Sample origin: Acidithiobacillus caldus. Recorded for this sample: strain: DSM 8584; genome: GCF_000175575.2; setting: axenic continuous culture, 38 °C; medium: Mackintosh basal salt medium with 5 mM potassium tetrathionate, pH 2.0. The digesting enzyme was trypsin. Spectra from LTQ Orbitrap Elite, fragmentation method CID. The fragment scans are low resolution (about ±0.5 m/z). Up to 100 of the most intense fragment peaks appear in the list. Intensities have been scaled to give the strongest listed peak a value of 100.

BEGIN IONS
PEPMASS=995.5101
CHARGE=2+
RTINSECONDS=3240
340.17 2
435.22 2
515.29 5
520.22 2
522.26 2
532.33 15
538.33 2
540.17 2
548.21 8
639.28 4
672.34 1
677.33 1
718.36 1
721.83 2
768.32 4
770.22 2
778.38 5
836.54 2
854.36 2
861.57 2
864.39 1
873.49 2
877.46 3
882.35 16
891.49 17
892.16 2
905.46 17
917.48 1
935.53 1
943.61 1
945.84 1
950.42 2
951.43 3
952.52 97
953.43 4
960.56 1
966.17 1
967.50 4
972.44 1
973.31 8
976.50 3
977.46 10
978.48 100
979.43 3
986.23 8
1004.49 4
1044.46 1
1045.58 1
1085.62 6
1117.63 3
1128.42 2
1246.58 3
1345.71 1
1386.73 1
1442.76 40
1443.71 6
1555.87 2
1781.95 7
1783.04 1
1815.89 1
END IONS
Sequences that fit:
- AHPEIPVEIVPMTTQGDR 0.99
Calculated monoisotopic mass: 1988.9990 Da | Share of listed intensity explained: 33% | Backbone bonds with an ion: 9 of 17 | Order taken from the database: A1-H2, P3-E4, P6-V7, P11-M12, T13-D17
Interpreted peaks: 677.33 y6; 905.46 y8; 1004.49 y9; 1117.63 y10; 1246.58 y11; 1442.76 y13; 721.83 y13^2+; 1555.87 y14; 778.38 y14^2+; 1781.95 y16; 891.49 y16^2+; 435.22 b4; 548.21 b5; 873.49 b8; 1085.62 b10; 1815.89 b17; 882.35 y16-18^2+; 986.23 precursor-18^2+; 1443.71 y13 iso1; 1783.04 y16 iso1